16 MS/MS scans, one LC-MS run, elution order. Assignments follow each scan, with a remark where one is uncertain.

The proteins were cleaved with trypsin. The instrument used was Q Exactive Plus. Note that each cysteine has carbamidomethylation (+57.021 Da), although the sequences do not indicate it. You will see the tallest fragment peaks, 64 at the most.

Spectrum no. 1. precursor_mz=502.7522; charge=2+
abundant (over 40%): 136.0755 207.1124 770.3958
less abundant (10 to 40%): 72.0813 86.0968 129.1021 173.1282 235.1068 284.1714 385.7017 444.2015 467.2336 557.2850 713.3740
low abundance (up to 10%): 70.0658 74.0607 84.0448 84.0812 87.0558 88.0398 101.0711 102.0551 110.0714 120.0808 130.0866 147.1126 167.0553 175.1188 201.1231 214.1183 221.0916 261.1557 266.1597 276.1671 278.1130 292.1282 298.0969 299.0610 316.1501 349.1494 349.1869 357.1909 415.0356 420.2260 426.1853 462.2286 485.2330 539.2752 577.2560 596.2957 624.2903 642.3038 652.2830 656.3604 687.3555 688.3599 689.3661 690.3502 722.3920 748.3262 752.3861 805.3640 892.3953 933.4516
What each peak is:
147.11,y1 +K
284.17,y2 +H
444.20,y3 +C
557.29,y4 +L
713.37,y6 +GV
357.19,y6^2
770.40,y7 +G
385.70,y7^2
933.45,y8 +Y
467.23,y8^2
235.11,b2 +AY
292.13,b3 +G
349.15,b4 +G
129.10,y1-H2O
130.09,y1-NH3
266.16,y2-H2O
539.28,y4-H2O
207.11,a2
214.12,internal-GGV
221.09,internal-YG
278.11,internal-YGG
298.10,internal-CH
72.08,imm. V
84.08,imm. K-NH3
86.10,imm. L/I
110.07,imm. H
136.08,imm. Y
Sequence: AYGGVLCHK (secure)
Modified residues: only the fixed ones; Calculated mass: 1003.4909 Da; Explained intensity: 73%; Observed mass: 1003.490 Da

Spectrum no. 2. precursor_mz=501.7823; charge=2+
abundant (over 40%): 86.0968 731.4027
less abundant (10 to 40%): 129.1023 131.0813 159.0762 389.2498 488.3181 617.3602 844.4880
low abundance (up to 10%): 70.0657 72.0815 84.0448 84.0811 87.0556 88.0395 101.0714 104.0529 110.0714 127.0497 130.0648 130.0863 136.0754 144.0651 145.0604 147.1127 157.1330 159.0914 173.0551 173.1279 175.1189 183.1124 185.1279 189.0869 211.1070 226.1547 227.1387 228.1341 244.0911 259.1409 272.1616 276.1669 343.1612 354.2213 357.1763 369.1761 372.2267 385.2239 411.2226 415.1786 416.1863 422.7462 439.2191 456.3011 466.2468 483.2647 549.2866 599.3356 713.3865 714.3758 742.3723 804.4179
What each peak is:
175.12,y1 +R
276.17,y2 +T
389.25,y3 +I
488.32,y4 +V
617.36,y5 +E
731.40,y6 +N
844.49,y7 +I
422.75,y7^2
159.08,b2 +SA
272.16,b3 +I
259.14,y2-NH3
372.23,y3-NH3
713.39,y6-H2O
714.38,y6-NH3
369.18,b4-NH3
131.08,a2
157.13,internal-AI-CO
185.13,internal-AI
228.13,internal-IN
244.09,internal-NE
343.16,internal-NEV
357.18,internal-INE
72.08,imm. V
84.04,imm. E-H2O
86.10,imm. L/I
87.06,imm. N
Sequence: SAINEVITR (secure)
Modified residues: none; Calculated mass: 1001.5506 Da; Explained intensity: 76%; Observed mass: 1001.550 Da

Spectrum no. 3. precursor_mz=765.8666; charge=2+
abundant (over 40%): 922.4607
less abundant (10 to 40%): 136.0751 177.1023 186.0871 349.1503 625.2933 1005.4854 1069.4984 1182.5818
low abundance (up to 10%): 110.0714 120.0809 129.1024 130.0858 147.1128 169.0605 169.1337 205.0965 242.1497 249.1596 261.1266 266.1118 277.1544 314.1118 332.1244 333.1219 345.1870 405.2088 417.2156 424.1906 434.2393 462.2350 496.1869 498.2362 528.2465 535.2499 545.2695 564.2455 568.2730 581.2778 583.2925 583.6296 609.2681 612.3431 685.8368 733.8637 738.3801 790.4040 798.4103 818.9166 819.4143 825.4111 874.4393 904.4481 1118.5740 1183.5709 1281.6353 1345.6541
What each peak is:
147.11,y1 +K
405.21,y4 +GSN
568.27,y5 +Y
625.29,y6 +G
738.38,y7 +I
825.41,y8 +S
922.46,y9 +P
1069.50,y10 +M(ox)
535.25,y10^2
1182.58,y11 +L
1345.65,y12 +Y
186.09,b2 +GQ
349.15,b3 +Y
462.24,b4 +L
609.27,b5 +M(ox)
129.10,y1-H2O
130.09,y1-NH3
904.45,y9-H2O
169.06,b2-NH3
332.12,b3-NH3
545.27,b5-CH4SO
434.24,a4
581.28,a5
733.86,precursor-CH4SO^2
249.16,internal-YL-CO
261.13,internal-LM(ox)
277.15,internal-YL
424.19,internal-YLM(ox)
136.08,imm. Y
Sequence: GQYLM(ox)PSIGYGSNK (secure)
Modified residues: oxidation on M5; Calculated mass: 1529.7184 Da; Explained intensity: 73%; Observed mass: 1529.719 Da

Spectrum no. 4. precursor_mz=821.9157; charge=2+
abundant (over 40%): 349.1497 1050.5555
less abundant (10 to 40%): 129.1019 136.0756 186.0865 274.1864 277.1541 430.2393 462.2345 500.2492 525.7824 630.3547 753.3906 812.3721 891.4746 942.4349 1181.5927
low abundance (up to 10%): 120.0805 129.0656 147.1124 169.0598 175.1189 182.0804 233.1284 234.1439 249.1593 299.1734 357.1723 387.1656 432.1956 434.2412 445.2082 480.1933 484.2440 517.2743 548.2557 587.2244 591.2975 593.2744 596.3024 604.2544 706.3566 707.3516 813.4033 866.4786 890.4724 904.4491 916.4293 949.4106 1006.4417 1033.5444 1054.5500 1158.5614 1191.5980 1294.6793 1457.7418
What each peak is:
147.11,y1 +K
753.39,y7
866.48,y8 +I
1050.56,y10 +PS
525.78,y10^2
1181.59,y11 +M
591.30,y11^2
1294.68,y12 +L
1457.74,y13 +Y
186.09,b2 +GQ
349.15,b3 +Y
462.23,b4 +L
593.27,b5 +M
129.10,y1-H2O
517.27,y10-NH3^2
169.06,b2-NH3
445.21,b4-NH3
434.24,a4
813.40,precursor-NH3^2
249.16,internal-YL-CO
277.15,internal-YL
136.08,imm. Y
Sequence: GQYLMPSIGYGSNKK (secure)
Modified residues: none; Calculated mass: 1641.8185 Da; Explained intensity: 65%; Observed mass: 1641.817 Da

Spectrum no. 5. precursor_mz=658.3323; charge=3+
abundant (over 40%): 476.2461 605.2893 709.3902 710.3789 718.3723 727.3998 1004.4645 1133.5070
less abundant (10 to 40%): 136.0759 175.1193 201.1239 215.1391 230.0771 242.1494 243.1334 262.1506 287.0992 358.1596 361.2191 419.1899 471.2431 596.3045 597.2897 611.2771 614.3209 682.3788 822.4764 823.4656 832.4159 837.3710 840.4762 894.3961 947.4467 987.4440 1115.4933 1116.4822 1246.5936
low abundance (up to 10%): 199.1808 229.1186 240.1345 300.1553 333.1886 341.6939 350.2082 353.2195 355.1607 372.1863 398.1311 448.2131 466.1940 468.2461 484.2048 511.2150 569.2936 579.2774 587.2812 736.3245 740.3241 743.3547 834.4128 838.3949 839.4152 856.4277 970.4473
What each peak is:
175.12,y1 +R
262.15,y2 +S
361.22,y3 +V
476.25,y4 +D
605.29,y5 +E
718.37,y6 +I
947.45,y8 +ND
1004.46,y9 +G
1133.51,y10 +E
1246.59,y11 +I
372.19,b3 +QKD
614.32,b5 +EL
727.40,b6 +I
840.48,b7 +I
856.43,b15^2
587.28,y5-H2O
987.44,y9-NH3
1115.49,y10-H2O
1116.48,y10-NH3
240.13,b2-NH3
355.16,b3-NH3
484.20,b4-NH3
596.30,b5-H2O
597.29,b5-NH3
709.39,b6-H2O
710.38,b6-NH3
822.48,b7-H2O
823.47,b7-NH3
201.12,internal-DI-CO
215.14,internal-EL-CO
229.12,internal-DI
230.08,internal-ND
243.13,internal-EL
287.10,internal-GND
300.16,internal-IEG
358.16,internal-DEL
471.24,internal-DELI
Sequence: QKDELIIEGNDIEDVSR (secure)
Modified residues: none; Calculated mass: 1971.9749 Da; Explained intensity: 78%; Observed mass: 1971.975 Da

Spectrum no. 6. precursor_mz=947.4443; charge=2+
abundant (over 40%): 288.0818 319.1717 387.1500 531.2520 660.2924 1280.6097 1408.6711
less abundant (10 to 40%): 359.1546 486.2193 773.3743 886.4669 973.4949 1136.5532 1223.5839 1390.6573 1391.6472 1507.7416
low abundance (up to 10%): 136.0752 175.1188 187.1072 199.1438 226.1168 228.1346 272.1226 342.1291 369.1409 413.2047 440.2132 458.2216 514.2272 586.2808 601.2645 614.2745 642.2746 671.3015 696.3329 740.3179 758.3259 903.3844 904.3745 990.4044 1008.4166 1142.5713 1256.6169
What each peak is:
175.12,y1 +R
319.17,y3 +GS
531.25,y5 +PD
660.29,y6 +E
773.37,y7 +I
886.47,y8 +L
973.49,y9 +S
1136.55,y10 +Y
1223.58,y11 +S
1280.61,y12 +G
1408.67,y13 +Q
1507.74,y14 +V
288.08,b3 +DGD
387.15,b4 +V
486.22,b5 +V
614.27,b6 +Q
671.30,b7 +G
758.33,b8 +S
1008.42,b10 +YS
514.23,y5-NH3
642.27,y6-H2O
1390.66,y13-H2O
1391.65,y13-NH3
696.33,y13-NH3^2
369.14,b4-H2O
740.32,b8-H2O
903.38,b9-H2O
904.37,b9-NH3
990.40,b10-H2O
359.15,a4
458.22,a5
586.28,a6
199.14,internal-VV
228.13,internal-VQ
272.12,internal-GDV
342.13,internal-EPD
136.08,imm. Y
Sequence: DGDVVQGSYSLIEPDGSR (uncertain); or DGDVVQGSYSLLEPDGSR (uncertain)
The sequence fits with Ile and with Leu.
Observed mass: 1892.874 Da

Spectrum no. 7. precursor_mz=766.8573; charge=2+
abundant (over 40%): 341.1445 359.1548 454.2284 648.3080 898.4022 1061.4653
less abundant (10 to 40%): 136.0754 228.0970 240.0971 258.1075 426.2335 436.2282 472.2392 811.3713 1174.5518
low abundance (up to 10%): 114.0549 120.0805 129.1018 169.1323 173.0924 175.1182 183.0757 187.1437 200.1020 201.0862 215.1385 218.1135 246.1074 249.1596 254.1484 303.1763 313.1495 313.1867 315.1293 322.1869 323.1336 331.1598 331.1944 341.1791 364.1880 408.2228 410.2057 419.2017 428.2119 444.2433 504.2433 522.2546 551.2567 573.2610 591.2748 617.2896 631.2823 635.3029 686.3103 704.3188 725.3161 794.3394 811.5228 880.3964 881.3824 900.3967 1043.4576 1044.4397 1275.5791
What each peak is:
175.12,y1 +R
322.19,y2 +F
436.23,y3 +N
551.26,y4 +D
648.31,y5 +P
811.37,y6 +Y
898.40,y7 +S
1061.47,y8 +Y
1174.55,y9 +L
114.05,b1 +(ac)-A
201.09,b2 +S
258.11,b3 +G
359.15,b4 +T
472.24,b5 +L
635.30,b6 +Y
419.20,y3-NH3
631.28,y5-NH3
794.34,y6-NH3
880.40,y7-H2O
881.38,y7-NH3
1043.46,y8-H2O
1044.44,y8-NH3
183.08,b2-H2O
240.10,b3-H2O
341.14,b4-H2O
454.23,b5-H2O
617.29,b6-H2O
704.32,b7-H2O
173.09,a2
331.16,a4
444.24,a5
187.14,internal-TL-CO
215.14,internal-TL
228.10,internal-SGT-H2O
246.11,internal-SGT
364.19,internal-LYS
120.08,imm. F
136.08,imm. Y
Sequence: (ac)-ASGTLYSYPDNFR (secure)
Modified residues: acetylation on the N-terminus; Calculated mass: 1531.6943 Da; Explained intensity: 89%; Observed mass: 1531.700 Da

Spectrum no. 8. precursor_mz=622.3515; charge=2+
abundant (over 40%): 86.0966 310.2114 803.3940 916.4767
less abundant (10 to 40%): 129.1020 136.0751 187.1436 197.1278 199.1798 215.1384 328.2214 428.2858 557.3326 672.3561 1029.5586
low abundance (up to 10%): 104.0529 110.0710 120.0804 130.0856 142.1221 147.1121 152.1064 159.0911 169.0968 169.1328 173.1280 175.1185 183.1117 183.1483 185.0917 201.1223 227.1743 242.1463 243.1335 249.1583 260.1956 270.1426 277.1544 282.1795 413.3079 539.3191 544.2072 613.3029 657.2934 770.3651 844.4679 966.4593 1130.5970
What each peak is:
147.11,y1 +K
260.20,y2 +I
428.29,y4 +PA
557.33,y5 +E
672.36,y6 +D
803.39,y7 +M
916.48,y8 +I
1029.56,y9 +L
1130.60,y10 +T
215.14,b2 +LT
328.22,b3 +L
129.10,y1-H2O
130.09,y1-NH3
539.32,y5-H2O
197.13,b2-H2O
310.21,b3-H2O
187.14,a2
169.10,internal-PA
199.18,internal-LI-CO
227.17,internal-LI
282.18,internal-PAI
86.10,imm. L/I
104.05,imm. M
Sequence: LTLIMDEPAIK (secure)
Modified residues: none; Calculated mass: 1242.6894 Da; Explained intensity: 82%; Observed mass: 1242.688 Da

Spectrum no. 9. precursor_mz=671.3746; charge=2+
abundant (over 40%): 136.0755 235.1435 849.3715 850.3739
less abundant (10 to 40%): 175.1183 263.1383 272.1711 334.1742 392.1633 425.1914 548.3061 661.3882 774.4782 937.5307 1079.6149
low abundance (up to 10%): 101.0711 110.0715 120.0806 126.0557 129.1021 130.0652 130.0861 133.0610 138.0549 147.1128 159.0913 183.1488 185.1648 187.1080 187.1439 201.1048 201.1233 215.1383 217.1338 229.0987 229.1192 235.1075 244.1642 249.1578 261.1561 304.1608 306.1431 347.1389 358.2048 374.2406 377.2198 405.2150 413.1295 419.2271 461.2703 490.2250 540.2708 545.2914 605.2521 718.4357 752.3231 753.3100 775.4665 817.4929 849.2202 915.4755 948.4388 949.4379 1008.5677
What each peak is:
147.11,y1 +K
261.16,y3 +GG
374.24,y4 +L
461.27,y5 +S
548.31,y6 +S
661.39,y7 +L
774.48,y8 +L
937.53,y9 +Y
1008.57,y10 +A
1079.61,y11 +A
263.14,b2 +YV
334.17,b3 +A
405.22,b4 +A
129.10,y1-H2O
130.09,y1-NH3
187.11,y2-NH3
235.14,a2
377.22,a4
201.12,internal-LS
235.11,internal-AY
306.14,internal-AAY
419.23,internal-AAYL
136.08,imm. Y
Sequence: YVAAYLLSSLGGK (secure)
Modified residues: none; Calculated mass: 1340.7340 Da; Explained intensity: 54%; Observed mass: 1340.735 Da

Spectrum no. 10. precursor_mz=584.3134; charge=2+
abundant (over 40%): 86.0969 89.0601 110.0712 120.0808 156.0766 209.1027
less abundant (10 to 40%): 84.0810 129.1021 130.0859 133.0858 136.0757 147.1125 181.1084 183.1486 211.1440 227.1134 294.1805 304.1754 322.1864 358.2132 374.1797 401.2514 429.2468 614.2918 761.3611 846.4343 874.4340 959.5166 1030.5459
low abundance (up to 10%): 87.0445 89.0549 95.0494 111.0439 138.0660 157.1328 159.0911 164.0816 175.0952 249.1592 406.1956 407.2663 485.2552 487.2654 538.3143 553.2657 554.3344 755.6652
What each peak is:
147.11,y1 +K
294.18,y2 +F
407.27,y3 +L
554.33,y4 +F
846.43,y6 +YE
959.52,y7 +I
1030.55,y8 +A
209.10,b2 +HA
322.19,b3 +I
485.26,b4 +Y
614.29,b5 +E
761.36,b6 +F
874.43,b7 +L
129.10,y1-H2O
130.09,y1-NH3
304.18,b3-H2O
181.11,a2
406.20,internal-IYE
553.27,internal-IYEF
84.08,imm. K-NH3
86.10,imm. L/I
110.07,imm. H
120.08,imm. F
136.08,imm. Y
Sequence: HAIYEFLFK (secure)
Modified residues: none; Calculated mass: 1166.6124 Da; Explained intensity: 64%; Observed mass: 1166.612 Da

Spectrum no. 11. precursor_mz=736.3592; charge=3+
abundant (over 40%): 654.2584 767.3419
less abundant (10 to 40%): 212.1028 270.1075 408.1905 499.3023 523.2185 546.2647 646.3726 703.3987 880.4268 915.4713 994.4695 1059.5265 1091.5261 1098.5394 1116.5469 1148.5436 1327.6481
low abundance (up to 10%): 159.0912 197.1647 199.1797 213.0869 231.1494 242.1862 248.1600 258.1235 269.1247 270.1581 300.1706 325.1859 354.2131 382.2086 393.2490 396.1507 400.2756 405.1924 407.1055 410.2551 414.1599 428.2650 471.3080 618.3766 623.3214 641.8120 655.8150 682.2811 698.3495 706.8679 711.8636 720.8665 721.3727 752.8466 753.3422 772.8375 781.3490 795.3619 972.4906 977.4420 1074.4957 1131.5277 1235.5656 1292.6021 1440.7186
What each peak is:
248.16,y2 +TK
408.19,y3 +C
523.22,y4 +D
654.26,y5 +M
767.34,y6 +L
880.43,y7 +L
994.47,y8 +N
1091.53,y9 +P
546.26,y9^2
1148.54,y10 +G
1235.57,y11 +S
1292.60,y12 +G
752.85,y14^2 +PD
781.35,y15^2 +G
242.19,b2 +KI
428.27,b3 +W
499.30,b4 +A
646.37,b5 +F
703.40,b6 +G
915.47,b8 +PD
972.49,b9 +G
1059.53,b10 +S
1116.55,b11 +G
1327.65,b13 +PN
1440.72,b14 +L
720.87,b14^2
977.44,y8-NH3
1074.50,y9-NH3
772.84,y15-NH3^2
410.26,b3-H2O
1098.54,b11-H2O
655.82,b13-NH3^2
711.86,b14-H2O^2
471.31,a4
618.38,a5
212.10,internal-PN
213.09,internal-PD
258.12,internal-WA
269.12,internal-GPN
270.11,internal-GPD
300.17,internal-IW
325.19,internal-PNL
382.21,internal-GPNL
405.19,internal-WAF
407.11,internal-MDC
414.16,internal-PDGSG
159.09,imm. W
721.37,b14^2 isotope
Sequence: KIWAFGPDGSGPNLLMDCTK (secure)
Modified residues: only the fixed ones; Calculated mass: 2206.0551 Da; Explained intensity: 92%; Observed mass: 2206.056 Da

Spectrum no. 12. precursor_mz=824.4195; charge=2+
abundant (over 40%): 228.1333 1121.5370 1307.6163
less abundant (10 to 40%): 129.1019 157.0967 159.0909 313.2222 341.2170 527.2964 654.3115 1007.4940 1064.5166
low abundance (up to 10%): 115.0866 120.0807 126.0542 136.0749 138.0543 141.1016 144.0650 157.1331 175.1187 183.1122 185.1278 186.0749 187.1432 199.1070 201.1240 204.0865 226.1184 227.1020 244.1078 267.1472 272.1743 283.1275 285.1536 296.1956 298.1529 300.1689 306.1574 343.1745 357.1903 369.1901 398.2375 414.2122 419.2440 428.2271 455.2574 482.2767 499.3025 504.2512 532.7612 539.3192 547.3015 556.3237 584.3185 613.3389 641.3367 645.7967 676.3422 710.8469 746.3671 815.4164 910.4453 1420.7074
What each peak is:
175.12,y1 +R
306.16,y2 +M
419.24,y3 +I
547.30,y4 +Q
676.34,y5 +E
910.45,y7 +SF
1007.49,y8 +P
504.25,y8^2
1064.52,y9 +G
532.76,y9^2
1121.54,y10 +G
1307.62,y11 +W
654.31,y11^2
1420.71,y12 +L
710.85,y12^2
746.37,y13^2 +A
157.10,b2 +GV
228.13,b3 +A
341.22,b4 +L
527.30,b5 +W
584.32,b6 +G
641.34,b7 +G
645.80,y11-NH3^2
129.10,a2
313.22,a4
499.30,a5
556.32,a6
815.42,precursor-H2O^2
157.13,internal-AL-CO
185.13,internal-AL
244.11,internal-WG
272.17,internal-LW-CO
300.17,internal-LW
357.19,internal-LWG
414.21,internal-LWGG
428.23,internal-ALWG
120.08,imm. F
159.09,imm. W
Sequence: GVALWGGPSFEQIMR (secure)
Modified residues: none; Calculated mass: 1646.8239 Da; Explained intensity: 89%; Observed mass: 1646.824 Da

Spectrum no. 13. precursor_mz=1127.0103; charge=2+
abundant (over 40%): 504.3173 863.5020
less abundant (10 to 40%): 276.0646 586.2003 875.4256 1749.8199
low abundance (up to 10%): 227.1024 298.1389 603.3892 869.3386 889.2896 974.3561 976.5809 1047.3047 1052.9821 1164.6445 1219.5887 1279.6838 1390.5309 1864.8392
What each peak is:
504.32,y4
603.39,y5 +V
863.50,y7 +PY
976.58,y8 +I
1164.64,y10 +GM
1279.68,y11 +D
1749.82,y15
875.43,y15^2
1864.84,y16 +D
276.06,b2 +DC
974.36,b8
1390.53,b12
227.10,internal-PE
586.20,internal-PEDED
Sequence: DCLDPEDEDGMIPYVPFLK (secure)
Modified residues: only the fixed ones; Calculated mass: 2252.0017 Da; Explained intensity: 89%; Observed mass: 2252.006 Da

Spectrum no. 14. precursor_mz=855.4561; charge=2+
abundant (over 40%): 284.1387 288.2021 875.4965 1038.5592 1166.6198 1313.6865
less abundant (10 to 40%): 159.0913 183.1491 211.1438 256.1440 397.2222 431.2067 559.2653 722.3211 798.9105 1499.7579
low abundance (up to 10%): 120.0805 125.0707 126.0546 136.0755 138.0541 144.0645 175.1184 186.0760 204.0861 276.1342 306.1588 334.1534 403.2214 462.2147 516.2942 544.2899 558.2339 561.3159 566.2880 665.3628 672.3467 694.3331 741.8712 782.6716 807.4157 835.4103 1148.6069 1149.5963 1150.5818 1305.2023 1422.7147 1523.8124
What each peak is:
175.12,y1 +R
288.20,y2 +I
566.29,y4 +YD
875.50,y7 +PVI
1038.56,y8 +Y
1166.62,y9 +Q
1313.69,y10 +F
1499.76,y11 +W
798.91,y12^2 +P
211.14,b2 +LP
397.22,b3 +W
544.29,b4 +F
672.35,b5 +Q
835.41,b6 +Y
1422.71,b11
1148.61,y9-H2O
1149.60,y9-NH3
741.87,y11-NH3^2
183.15,a2
516.29,a4
807.42,a6
256.14,internal-PW-CO
276.13,internal-FQ
284.14,internal-PW
306.16,internal-WF-CO
334.15,internal-WF
431.21,internal-PWF
462.21,internal-WFQ
559.27,internal-PWFQ
120.08,imm. F
136.08,imm. Y
159.09,imm. W
Sequence: LPWFQYPVIYDIR (secure)
Modified residues: none; Calculated mass: 1708.8977 Da; Explained intensity: 91%; Observed mass: 1708.898 Da

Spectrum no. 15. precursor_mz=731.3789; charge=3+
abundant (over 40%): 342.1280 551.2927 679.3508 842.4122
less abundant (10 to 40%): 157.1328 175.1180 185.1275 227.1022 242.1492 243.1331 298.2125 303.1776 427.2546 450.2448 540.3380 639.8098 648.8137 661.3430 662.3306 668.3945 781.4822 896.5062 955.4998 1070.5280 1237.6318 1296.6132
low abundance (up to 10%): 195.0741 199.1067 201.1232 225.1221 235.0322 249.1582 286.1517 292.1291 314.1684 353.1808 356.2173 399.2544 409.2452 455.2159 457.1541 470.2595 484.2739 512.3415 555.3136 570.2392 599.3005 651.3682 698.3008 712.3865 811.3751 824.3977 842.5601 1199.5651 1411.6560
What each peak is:
175.12,y1 +R
303.18,y2 +Q
450.24,y3 +F
551.29,y4 +T
679.35,y5 +Q
842.41,y6 +Y
955.50,y7 +L
1070.53,y8 +D
1199.57,y9 +E
1296.61,y10 +P
648.81,y10^2
1411.66,y11 +D
185.13,b2 +AL
298.21,b3 +L
427.25,b4 +E
540.34,b5 +L
668.39,b6 +Q
781.48,b7 +L
896.51,b8 +D
1237.63,b11 +PED
286.15,y2-NH3
661.34,y5-H2O
662.33,y5-NH3
824.40,y6-H2O
639.81,y10-H2O^2
409.25,b4-H2O
651.37,b6-NH3
157.13,a2
512.34,a5
199.11,internal-PE-CO
225.12,internal-LE-H2O
227.10,internal-PE
242.15,internal-LQ
243.13,internal-LE
292.13,internal-YQ
342.13,internal-DPE
356.22,internal-LLE
455.22,internal-LDPE
457.15,internal-DPED
470.26,internal-LQLD
484.27,internal-LELQ
Sequence: ALLELQLDPEDLYQTFQR (secure)
Modified residues: none; Calculated mass: 2191.1161 Da; Explained intensity: 93%; Observed mass: 2191.115 Da

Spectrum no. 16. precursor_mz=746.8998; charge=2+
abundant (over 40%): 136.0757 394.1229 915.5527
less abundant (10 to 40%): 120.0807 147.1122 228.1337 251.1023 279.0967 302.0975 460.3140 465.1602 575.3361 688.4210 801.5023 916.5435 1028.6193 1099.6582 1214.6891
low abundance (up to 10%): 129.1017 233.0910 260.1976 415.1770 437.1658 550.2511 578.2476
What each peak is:
147.11,y1 +K
260.20,y2 +I
460.31,y4 +SI
575.34,y5 +D
915.55,y8 +QLV
1028.62,y9 +L
1099.66,y10 +A
1214.69,y11 +D
279.10,b2 +YD
394.12,b3 +D
465.16,b4 +A
578.25,b5 +L
129.10,y1-H2O
251.10,a2
437.17,a4
550.25,a5
302.10,internal-DDA
136.08,imm. Y
Sequence: YDDALQLVDSIIK (secure)
Modified residues: none; Calculated mass: 1491.7821 Da; Explained intensity: 78%; Observed mass: 1491.785 Da